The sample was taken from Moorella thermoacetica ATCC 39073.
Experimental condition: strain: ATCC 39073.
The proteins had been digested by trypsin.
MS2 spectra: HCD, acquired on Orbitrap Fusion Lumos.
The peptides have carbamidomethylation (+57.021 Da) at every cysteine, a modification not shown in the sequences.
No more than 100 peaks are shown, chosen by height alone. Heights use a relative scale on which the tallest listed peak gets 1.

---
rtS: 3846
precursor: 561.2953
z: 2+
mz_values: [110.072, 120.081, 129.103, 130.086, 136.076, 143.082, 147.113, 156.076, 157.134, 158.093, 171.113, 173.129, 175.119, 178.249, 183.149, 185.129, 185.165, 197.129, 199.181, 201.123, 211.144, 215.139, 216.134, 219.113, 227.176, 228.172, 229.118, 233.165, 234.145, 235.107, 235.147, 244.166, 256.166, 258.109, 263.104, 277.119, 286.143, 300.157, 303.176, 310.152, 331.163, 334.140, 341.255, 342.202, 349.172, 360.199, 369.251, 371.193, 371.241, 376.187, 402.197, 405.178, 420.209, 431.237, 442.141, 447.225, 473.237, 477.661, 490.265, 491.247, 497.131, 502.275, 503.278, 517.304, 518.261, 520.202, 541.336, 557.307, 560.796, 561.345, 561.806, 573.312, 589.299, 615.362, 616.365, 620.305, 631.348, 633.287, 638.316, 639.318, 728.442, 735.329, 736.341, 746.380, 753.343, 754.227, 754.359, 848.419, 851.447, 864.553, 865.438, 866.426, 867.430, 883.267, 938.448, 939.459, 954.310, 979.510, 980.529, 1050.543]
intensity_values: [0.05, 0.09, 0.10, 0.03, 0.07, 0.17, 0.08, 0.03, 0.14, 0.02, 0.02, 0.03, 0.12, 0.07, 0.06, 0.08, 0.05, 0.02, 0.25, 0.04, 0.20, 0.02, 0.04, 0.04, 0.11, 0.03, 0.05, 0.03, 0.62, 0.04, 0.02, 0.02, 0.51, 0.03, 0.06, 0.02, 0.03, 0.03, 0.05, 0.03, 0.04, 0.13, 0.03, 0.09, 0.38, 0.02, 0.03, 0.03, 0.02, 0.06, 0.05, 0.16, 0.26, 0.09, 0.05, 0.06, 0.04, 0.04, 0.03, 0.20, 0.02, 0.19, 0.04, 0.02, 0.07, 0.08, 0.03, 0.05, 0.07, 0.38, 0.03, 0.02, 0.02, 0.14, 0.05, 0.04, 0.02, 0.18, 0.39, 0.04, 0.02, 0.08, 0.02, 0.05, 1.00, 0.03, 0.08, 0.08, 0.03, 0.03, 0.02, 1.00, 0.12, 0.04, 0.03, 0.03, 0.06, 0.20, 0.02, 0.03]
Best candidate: AAILDFAAN(+0.98)SK (high, 99%)
Modifications: deamidation on N9; Molecular formula: C50H80N12O17; Calculated monoisotopic mass: 1120.5764 Da; Backbone bonds with an ion: 10 of 10; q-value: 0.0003; Protein match: Dissimilatory sulfite reductase B (Moth_1599, Q2RI34); Protein's organism: Moorella thermoacetica; Order not shown by the fragments: none
Fragment matches:
F immonium: 120.081
y1-H2O: 129.103
y1-NH3: 130.086
b2: 143.082
y1: 147.113
internal AI-CO: 157.134
internal AI: 185.129
internal IL-CO: 199.181
internal LD-CO: 201.123
y2-H2O: 216.134
internal FA: 219.113
internal IL: 227.176
a3: 228.172
internal LD: 229.118
y2: 234.145
internal DF-CO: 235.107
y2 iso1: 235.147
b3: 256.166
internal AAN(+0.98): 258.109
internal DF: 263.104
y3-H2O: 331.163
internal DFA: 334.140
a4: 341.255
internal ILD: 342.202
y3: 349.172
b4: 369.251
internal LDF: 376.187
y4-H2O: 402.197
internal DFAA: 405.178
y4: 420.209
internal LDFA: 447.225
y5-H2O: 473.237
y5: 491.247
y6-H2O: 620.305
b6: 631.348
y6: 638.316
y6 iso1: 639.318
y7-H2O: 735.329
y7: 753.343
y8-H2O: 848.419
y8: 866.426
y8 iso1: 867.430
y9: 979.510
y10: 1050.543